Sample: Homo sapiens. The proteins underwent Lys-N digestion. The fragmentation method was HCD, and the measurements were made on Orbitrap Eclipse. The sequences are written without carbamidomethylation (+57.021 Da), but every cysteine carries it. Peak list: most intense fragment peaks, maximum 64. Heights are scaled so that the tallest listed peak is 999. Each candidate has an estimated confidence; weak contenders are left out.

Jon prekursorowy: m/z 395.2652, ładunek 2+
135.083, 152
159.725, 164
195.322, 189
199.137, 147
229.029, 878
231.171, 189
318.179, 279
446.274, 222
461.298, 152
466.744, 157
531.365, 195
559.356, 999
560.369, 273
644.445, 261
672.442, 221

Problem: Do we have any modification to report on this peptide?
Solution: No reportable modification.

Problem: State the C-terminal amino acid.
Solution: Valine, symbol V.

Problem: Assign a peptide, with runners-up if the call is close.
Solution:
1. KLFGLLV: 95%

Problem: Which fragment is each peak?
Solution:
231.17: y2+
446.27: b4+
559.36: b5+
672.44: b6+
531.37: a5+
644.45: a6+
318.18: internal-LFG

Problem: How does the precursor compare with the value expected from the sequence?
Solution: Using the theoretical m/z of 395.2653, one obtains an error of -0.2 ppm.